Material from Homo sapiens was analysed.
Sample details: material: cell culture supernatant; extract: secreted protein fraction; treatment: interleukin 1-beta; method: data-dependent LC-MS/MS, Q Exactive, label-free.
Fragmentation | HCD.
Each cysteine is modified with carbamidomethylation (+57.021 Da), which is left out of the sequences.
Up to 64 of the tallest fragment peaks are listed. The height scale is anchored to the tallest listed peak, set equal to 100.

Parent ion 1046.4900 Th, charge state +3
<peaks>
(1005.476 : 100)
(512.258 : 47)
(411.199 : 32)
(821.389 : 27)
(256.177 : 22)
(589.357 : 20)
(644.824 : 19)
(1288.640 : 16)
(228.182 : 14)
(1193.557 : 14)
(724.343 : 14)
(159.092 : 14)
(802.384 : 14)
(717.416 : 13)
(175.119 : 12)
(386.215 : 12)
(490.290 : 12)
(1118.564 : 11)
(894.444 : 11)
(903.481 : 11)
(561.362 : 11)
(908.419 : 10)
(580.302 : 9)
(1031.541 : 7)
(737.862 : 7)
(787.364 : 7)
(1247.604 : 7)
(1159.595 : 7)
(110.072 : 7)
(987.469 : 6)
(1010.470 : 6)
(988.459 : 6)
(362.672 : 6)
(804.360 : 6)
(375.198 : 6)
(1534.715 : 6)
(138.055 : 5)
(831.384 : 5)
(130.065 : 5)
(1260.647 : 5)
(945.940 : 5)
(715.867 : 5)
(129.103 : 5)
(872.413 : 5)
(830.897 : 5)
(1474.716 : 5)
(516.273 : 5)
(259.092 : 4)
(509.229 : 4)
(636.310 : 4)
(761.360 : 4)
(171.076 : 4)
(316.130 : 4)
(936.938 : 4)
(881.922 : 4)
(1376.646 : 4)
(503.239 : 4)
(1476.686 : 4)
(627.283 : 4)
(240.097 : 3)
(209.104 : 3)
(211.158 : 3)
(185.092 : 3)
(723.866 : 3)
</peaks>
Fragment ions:
- 110.072: imm H
- 159.092: imm W
- 175.119: y1
- 185.092: internal-PS
- 209.104: internal-HA
- 228.182: a2
- 256.177: b2
- 259.092: internal-EE
- 316.130: internal-EW
- 362.672: y6^2+
- 375.198: y3
- 411.199: y7^2+
- 490.290: b4
- 503.239: y9^2+
- 512.258: y4
- 516.273: b9^2+
- 561.362: a5
- 580.302: b10^2+
- 589.357: b5
- 627.283: y5
- 636.310: b11-NH3^2+
- 644.824: b11^2+
- 717.416: b6
- 724.343: y6
- 737.862: b12^2+
- 802.384: b13^2+
- 804.360: y7-NH3
- 821.389: y7
- 830.897: b14^2+
- 872.413: b15-H2O^2+
- 903.481: b8
- 908.419: y8
- 936.938: b16-H2O^2+
- 945.940: b16^2+
- 987.469: y9-H2O
- 1005.476: y9
- 1010.470: b17^2+
- 1031.541: b9
- 1118.564: y10
- 1159.595: b10
- 1247.604: y11
- 1260.647: a11
- 1288.640: b11
- 1376.646: y12
- 1474.716: b12
- 1534.715: y14
Candidate sequences:
  RVPHVQGEQQEWEGTEELPSPPDHAER | confident, 99%
Formula: C134H201N41O47 | Calculated monoisotopic mass: 3136.4599 Da | Explained intensity: 84% | Protein: Complement C1q tumor necrosis factor-related protein 1 (C1QTNF1, Q9BXJ1) | Species: Homo sapiens